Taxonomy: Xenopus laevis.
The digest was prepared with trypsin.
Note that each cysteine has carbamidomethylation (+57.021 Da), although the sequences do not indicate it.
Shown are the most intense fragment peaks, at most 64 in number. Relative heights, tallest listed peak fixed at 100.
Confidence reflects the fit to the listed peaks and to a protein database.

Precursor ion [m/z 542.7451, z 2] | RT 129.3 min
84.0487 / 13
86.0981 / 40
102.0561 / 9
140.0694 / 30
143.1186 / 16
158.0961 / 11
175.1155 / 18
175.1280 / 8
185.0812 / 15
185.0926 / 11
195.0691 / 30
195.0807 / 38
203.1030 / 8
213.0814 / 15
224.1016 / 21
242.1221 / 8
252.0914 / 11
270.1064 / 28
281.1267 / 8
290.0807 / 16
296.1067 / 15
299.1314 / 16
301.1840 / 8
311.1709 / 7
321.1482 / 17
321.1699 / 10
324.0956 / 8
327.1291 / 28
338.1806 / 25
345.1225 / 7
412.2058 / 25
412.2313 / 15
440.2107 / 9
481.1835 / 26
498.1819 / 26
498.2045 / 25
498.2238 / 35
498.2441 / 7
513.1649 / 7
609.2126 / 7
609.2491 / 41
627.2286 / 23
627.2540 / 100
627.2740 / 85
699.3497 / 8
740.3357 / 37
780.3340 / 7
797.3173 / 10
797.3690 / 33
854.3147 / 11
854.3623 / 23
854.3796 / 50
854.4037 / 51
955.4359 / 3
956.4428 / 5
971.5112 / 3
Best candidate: ETGGIECYR [99%]
Calculated mass: 1083.4655 Da | Cleavages seen: 8 of 8 | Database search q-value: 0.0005 | Precursor neutral mass: 1083.476 Da | Residues the ladder does not order: none
Ions assigned:
| m/z | ion |
|---|---|
| 175.1155 | y1 |
| 338.1806 | y2 |
| 498.2045 | y3 |
| 627.2540 | y4 |
| 740.3357 | y5 |
| 797.3690 | y6 |
| 854.3796 | y7 |
| 955.4359 | y8 |
| 158.0961 | y1-NH3 |
| 321.1482 | y2-NH3 |
| 481.1835 | y3-NH3 |
| 609.2491 | y4-H2O |
| 780.3340 | y6-NH3 |
| 213.0814 | b2-H2O |
| 270.1064 | b3-H2O |
| 327.1291 | b4-H2O |
| 440.2107 | b5-H2O |
| 102.0561 | a1 |
| 203.1030 | a2 |
| 290.0807 | int EC |
| 296.1067 | int CY-CO |
| 324.0956 | int CY |
| 86.0981 | imm. L/I |